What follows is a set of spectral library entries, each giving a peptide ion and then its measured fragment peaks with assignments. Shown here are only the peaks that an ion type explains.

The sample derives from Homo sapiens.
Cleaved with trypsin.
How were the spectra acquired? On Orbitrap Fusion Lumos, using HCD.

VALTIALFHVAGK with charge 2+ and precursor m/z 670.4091
120.081 41 imm. F
129.102 41 y1-H2O
130.086 13 y1-NH3
143.118 100 a2
147.113 25 y1
171.113 83 b2
187.144 21 int. LT-CO
197.129 15 int. LT-H2O
204.134 15 y2
215.139 25 int. LT
275.172 23 y3
284.198 24 b3
367.236 31 b4-H2O
385.246 24 b4
478.290 13 y9 2+
511.297 15 y5
585.354 16 y11 2+
658.368 34 y6
771.454 38 y7
842.489 92 y8
955.571 52 y9
Confidence: 99%

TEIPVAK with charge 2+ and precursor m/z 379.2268
84.045 10 imm. E-H2O
84.081 16 imm. K-NH3
86.097 60 imm. L/I
102.055 8 imm. E
129.103 53 y1-H2O
130.087 18 y1-NH3
143.118 25 int. VA-CO
147.113 32 y1
169.134 29 int. PV-CO
171.113 10 int. VA
183.150 9 int. IP-CO
197.129 68 int. PV
200.140 11 y2-H2O
201.124 6 y2-NH3
203.103 94 a2
207.639 8 y4 2+
211.144 14 int. IP
213.087 11 b2-H2O
218.150 67 y2
231.098 95 b2
268.166 31 int. PVA
310.212 5 int. IPV
317.219 15 y3
381.250 6 int. IPVA
414.272 100 y4
527.355 41 y5
656.397 8 y6
Confidence: 99%

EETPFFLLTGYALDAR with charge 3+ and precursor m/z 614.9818
199.180 13 int. LL-CO
217.133 11 int. PF-CO
227.175 9 int. LL
231.098 11 a2
241.082 14 b2-H2O
245.129 19 int. PF
246.156 71 y2
259.092 31 b2
342.130 12 b3-H2O
361.183 20 y3
392.198 18 int. PFF
474.269 28 y4
505.283 14 int. PFFL
545.306 55 y5
586.252 11 b5-H2O
618.366 11 int. PFFLL
708.369 38 y6
733.322 18 b6-H2O
751.327 20 b6
765.391 100 y7
846.410 16 b7-H2O
849.415 6 y8-NH3
864.416 30 b7
866.439 95 y8
961.511 10 y9-H2O
977.498 7 b8
979.525 21 y9
1074.593 6 y10-H2O
Confidence: 99%

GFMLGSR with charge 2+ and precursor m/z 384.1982
86.097 46 imm. L/I
104.053 30 imm. M
112.087 8 imm. R-NH3
120.081 91 imm. F
158.093 23 y1-NH3
175.119 76 y1
177.103 100 a2
205.098 26 b2
262.153 4 y2
302.148 12 y3-NH3
319.174 56 y3
415.232 7 y4-NH3
432.258 81 y4
546.275 4 y5-NH3
563.299 80 y5
Confidence: 98%

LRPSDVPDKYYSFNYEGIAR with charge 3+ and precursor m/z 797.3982
175.120 17 y1
185.093 26 int. PS
207.113 12 int. SF-CO
235.109 15 int. SF
253.167 29 b2-NH3
270.194 20 b2
341.184 29 int. PDK
416.264 22 y4
569.307 70 b5
577.306 30 b10-H2O 2+
586.311 28 b10 2+
667.845 12 b11 2+
668.374 84 b6
708.369 23 y6
791.729 13 precursor-NH3 3+
822.414 42 y7
880.456 56 b8
969.482 51 y8
1008.548 31 b9
1056.514 100 y9
1219.575 94 y10
1382.638 39 y11
Confidence: 99%